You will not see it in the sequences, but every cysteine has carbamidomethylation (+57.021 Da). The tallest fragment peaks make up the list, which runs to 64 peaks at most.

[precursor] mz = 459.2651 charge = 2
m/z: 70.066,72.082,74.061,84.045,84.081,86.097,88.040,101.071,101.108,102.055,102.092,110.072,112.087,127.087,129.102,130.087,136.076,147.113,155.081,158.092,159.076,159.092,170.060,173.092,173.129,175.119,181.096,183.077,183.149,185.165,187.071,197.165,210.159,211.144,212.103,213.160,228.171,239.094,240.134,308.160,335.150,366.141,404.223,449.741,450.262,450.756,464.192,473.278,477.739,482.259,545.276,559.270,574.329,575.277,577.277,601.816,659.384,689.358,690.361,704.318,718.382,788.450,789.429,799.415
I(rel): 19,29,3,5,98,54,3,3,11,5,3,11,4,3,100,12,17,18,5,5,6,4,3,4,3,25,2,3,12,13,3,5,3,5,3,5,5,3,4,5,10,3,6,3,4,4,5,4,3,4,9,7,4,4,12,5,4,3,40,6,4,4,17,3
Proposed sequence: KVLIECR 0.99
Elemental formula: C39H72N12O11S | Calculated mass: 916.5164 Da | From protein: Large ribosomal subunit protein uL2 (rplB, Q1D772) | Protein's organism: Myxococcus xanthus | Measured neutral mass: 916.516 Da | Order not shown by the fragments: none
Peaks accounted for:
* 175.119 = y1
* 335.150 = y2
* 464.192 = y3
* 577.277 = y4
* 690.361 = y5
* 789.429 = y6
* 228.171 = b2
* 158.092 = y1-NH3
* 559.270 = y4-H2O
* 210.159 = b2-H2O
* 211.144 = b2-NH3
* 101.108 = a1
* 450.262 = p-H2O^2
* 450.756 = p-NH3^2
* 72.082 = immonium V
* 84.045 = immonium E-H2O
* 84.081 = immonium K-NH3
* 86.097 = immonium L/I
* 102.055 = immonium E
* 112.087 = immonium R-NH3

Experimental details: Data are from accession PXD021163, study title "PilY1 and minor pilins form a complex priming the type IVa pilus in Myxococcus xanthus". Sample source (organism): Myxococcus xanthus DK 1622. The study asks how PilY1 and four minor pilins contribute to type IVa pilus extension in Myxococcus xanthus. Label-free proteomics was used on whole-cell extracts of cells grown on CTT agar and on pull-downs of tagged PilY1.3 or PilW3 against tagged GFP controls, to find interaction partners within the pilus machine. Recorded for this sample: strain: DK1622 derivative. Proteolytic enzyme: trypsin. Measurements were performed with Q Exactive as the instrument.